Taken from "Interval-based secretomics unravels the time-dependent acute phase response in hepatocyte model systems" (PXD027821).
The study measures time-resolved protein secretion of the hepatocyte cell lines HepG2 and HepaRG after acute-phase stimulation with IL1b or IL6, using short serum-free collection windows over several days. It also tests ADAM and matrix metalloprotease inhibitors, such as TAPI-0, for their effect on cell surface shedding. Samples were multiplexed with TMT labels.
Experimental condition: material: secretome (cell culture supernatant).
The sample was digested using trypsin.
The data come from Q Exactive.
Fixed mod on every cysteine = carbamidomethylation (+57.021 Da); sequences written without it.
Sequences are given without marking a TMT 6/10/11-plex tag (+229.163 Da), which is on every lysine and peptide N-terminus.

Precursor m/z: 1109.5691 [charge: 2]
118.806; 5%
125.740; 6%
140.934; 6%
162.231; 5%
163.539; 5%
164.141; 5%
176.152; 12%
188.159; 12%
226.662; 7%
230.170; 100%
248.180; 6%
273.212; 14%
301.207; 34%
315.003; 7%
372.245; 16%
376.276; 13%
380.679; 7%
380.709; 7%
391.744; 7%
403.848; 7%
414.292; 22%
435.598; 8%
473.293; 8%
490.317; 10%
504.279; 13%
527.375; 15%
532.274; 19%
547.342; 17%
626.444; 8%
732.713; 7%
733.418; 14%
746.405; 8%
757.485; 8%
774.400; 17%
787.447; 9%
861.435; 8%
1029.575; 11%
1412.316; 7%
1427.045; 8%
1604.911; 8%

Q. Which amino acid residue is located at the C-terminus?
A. Lysine [K].

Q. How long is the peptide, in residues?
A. Number of residues: 17.

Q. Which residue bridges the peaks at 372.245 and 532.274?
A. The residue matching the gap of 160.029 is cysteine (C) with carbamidomethylation, residue mass 160.031.

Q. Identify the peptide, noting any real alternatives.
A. AACLESAQEPAGAWGNK
Probability: 0.99
Lower-ranked matches: n/a

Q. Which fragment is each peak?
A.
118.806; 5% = none
125.740; 6% = none
140.934; 6% = none
162.231; 5% = none
163.539; 5% = none
164.141; 5% = none
176.152; 12% = none
188.159; 12% = none
226.662; 7% = none
230.170; 100% = intact tag
248.180; 6% = none
273.212; 14% = a1
301.207; 34% = b1
315.003; 7% = none
372.245; 16% = b2
376.276; 13% = y1
380.679; 7% = none
380.709; 7% = none
391.744; 7% = none
403.848; 7% = none
414.292; 22% = none
435.598; 8% = none
473.293; 8% = y2-17
490.317; 10% = y2
504.279; 13% = a3
527.375; 15% = none
532.274; 19% = b3
547.342; 17% = y3
626.444; 8% = none
732.713; 7% = none
733.418; 14% = y4
746.405; 8% = a5
757.485; 8% = none
774.400; 17% = b5
787.447; 9% = none
861.435; 8% = b6
1029.575; 11% = y8
1412.316; 7% = none
1427.045; 8% = none
1604.911; 8% = none

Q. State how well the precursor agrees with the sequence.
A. The error is -0.8 ppm relative to the theoretical m/z of 1109.5700.

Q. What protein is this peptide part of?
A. Vigilin (HDLBP, Q00341), residues 51 to 67.